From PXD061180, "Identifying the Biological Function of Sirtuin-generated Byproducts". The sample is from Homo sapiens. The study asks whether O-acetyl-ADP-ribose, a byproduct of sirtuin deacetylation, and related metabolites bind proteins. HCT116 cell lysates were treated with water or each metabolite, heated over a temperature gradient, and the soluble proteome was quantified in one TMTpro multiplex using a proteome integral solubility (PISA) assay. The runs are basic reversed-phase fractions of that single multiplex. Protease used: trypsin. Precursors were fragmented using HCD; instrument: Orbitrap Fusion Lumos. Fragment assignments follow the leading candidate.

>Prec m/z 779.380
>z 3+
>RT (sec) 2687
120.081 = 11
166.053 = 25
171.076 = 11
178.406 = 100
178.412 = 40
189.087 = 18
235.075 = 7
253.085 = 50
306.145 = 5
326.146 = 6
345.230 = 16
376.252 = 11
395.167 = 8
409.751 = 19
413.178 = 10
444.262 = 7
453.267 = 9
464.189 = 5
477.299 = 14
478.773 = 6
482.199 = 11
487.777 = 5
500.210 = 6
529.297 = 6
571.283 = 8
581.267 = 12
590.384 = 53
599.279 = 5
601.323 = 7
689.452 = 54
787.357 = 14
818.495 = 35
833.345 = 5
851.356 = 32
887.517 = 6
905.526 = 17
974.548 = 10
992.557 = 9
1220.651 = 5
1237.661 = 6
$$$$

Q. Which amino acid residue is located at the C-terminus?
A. Methionine (M).

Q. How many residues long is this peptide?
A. Number of residues: 22.

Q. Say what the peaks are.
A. {"166.05": "y1 +M[Oxidation]", "253.09": "y2 +S", "851.36": "y10", "376.25": "b1 +[TMTpro]-A", "477.30": "b2 +T", "590.38": "b3 +L", "689.45": "b4 +V", "818.50": "b5 +E", "905.53": "b6 +S", "992.56": "b7 +S", "1237.66": "b10 +TSG", "189.09": "y2-CH4SO", "235.08": "y2-H2O", "787.36": "y10-CH4SO", "833.35": "y10-H2O", "887.52": "b6-H2O", "974.55": "b7-H2O", "306.15": "int(GFT)", "326.15": "int(PGGGG)", "413.18": "int(PGGGGS)", "120.08": "imm. F"}

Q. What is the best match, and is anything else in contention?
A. [TMTpro]-ATLVESSTSGFTPGGGGSSVSM[Oxidation]
Confidence: 99%

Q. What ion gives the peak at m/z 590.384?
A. The m/z 590.384 peak is b3, meaning the first 3 residues (ATL), charge 1+.